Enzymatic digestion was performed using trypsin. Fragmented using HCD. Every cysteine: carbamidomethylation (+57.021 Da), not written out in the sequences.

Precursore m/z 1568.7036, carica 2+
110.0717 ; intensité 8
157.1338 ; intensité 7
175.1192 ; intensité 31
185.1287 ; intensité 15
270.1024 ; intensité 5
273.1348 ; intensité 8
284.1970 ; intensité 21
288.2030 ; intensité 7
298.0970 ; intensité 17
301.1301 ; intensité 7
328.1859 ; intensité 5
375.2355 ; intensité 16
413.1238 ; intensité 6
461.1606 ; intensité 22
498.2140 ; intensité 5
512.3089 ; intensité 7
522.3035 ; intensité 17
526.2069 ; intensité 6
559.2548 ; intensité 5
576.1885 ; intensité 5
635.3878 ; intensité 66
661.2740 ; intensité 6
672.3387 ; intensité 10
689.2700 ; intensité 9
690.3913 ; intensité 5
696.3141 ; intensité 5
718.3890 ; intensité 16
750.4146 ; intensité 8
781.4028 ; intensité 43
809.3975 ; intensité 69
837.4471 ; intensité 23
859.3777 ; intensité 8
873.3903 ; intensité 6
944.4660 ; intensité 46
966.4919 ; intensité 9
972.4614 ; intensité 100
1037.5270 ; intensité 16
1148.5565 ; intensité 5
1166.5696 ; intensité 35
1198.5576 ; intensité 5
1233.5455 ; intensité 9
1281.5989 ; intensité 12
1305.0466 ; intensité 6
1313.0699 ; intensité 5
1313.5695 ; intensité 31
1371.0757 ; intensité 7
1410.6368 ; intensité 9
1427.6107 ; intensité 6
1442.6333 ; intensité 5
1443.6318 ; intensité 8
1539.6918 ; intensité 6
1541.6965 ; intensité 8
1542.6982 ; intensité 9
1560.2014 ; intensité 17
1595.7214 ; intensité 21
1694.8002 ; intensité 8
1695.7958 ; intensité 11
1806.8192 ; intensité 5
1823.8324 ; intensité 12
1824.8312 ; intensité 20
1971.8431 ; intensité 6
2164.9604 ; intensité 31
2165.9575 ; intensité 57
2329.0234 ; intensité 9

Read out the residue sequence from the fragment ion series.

The precursor is at m/z 1568.7036, its charge is 2+, and its neutral mass is 3135.393 Da.

Reading from the C-terminal end, the y series starts at water plus a proton (19.018):
y1 175.1192: +156.1014 = R
y2 288.2030: +113.0838 = L/I
y3 375.2355: +87.0325 = S
y4 522.3035: +147.0680 = F
y5 635.3878: +113.0843 = L/I
y6 750.4146: +115.0268 = D
y7 837.4471: +87.0325 = S
y8 966.4919: +129.0448 = E
y9 1037.5270: +71.0351 = A
y10 1166.5696: +129.0426 = E
y11 1281.5989: +115.0293 = D
y12 1410.6368: +129.0379 = E
y14 1595.7214: +185.0846 = perhaps A + N, or G + Q (order unknown)
y15 1694.8002: +99.0788 = V
y16 1823.8324: +129.0322 = E
y(n) 2164.9604: +341.1280 = a stretch of undetermined residues
From the last y ion up to MH+: 971.44 = a stretch of undetermined residues

b series from the N-terminal end, starting value H+ (1.007):
b2 185.1287: +184.1214 = perhaps A + L/I (order unknown)
b3 284.1970: +99.0683 = V
b5 512.3089: +228.1119 = perhaps D + L/I, or E + V, or M + P (order unknown)
b6 672.3387: +160.0298 = C(+57.02)
b7 809.3975: +137.0588 = H
b8 972.4614: +163.0639 = Y
b10 1198.5576: +226.0962 = perhaps E + P (order unknown)
b12 1442.6333: +244.0757 = perhaps D + E, or M(+15.99) + P (order unknown)
b13 1541.6965: +99.0632 = V

b 1198.5576 plus y 1823.8324 differs from the neutral mass plus two protons by 115.02 = D

These singly charged ions give only part of the sequence: [184.1214 Da]V[228.1119 Da]CHY[226.0962 Da]DEV[185.0846 Da]EDEAESDLFSLR. Each L may be isoleucine.

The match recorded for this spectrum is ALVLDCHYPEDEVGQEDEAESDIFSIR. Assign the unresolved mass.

- AL: calculated 184.121, observed 184.1214
- LD: calculated 228.111, observed 228.1119
- PE: calculated 226.095, observed 226.0962
- GQ: calculated 185.080, observed 185.0846
The whole peptide comes to 3135.398 Da, against 3135.393 measured.

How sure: very strong, 99%
Ion assignments: 972.4614 is b8; 809.3975 is b7; 635.3878 is y5; 2165.9575 is y19 13C; 944.4660 is a8; 781.4028 is a7; 1166.5696 is y10; 2164.9604 is y19; 175.1192 is y1; 837.4471 is y7; 461.1606 is internal-CHY; 1595.7214 is y14; 284.1970 is b3; 1824.8312 is y16 13C; 1560.2014 is parent-NH3²⁺; 522.3035 is y4; 298.0970 is internal-CH; 1037.5270 is y9; 375.2355 is y3; 185.1287 is b2; 1281.5989 is y11; 1823.8324 is y16; 1695.7958 is y15 13C; 672.3387 is b6; 1410.6368 is y12; 1542.6982 is b13 13C; 966.4919 is y8; 1541.6965 is b13; 273.1348 is internal-HY-CO; 1694.8002 is y15; 110.0717 is immonium H; 750.4146 is y6; 1443.6318 is b12 13C; 512.3089 is b5; 288.2030 is y2; 301.1301 is internal-HY; 157.1338 is a2; 413.1238 is internal-DCH; 526.2069 is internal-LDCH; 1442.6333 is b12; 328.1859 is internal-VLD; 1806.8192 is y16-NH3; 576.1885 is internal-DCHY; 1148.5565 is y10-H2O; 270.1024 is internal-CH-CO; 1198.5576 is b10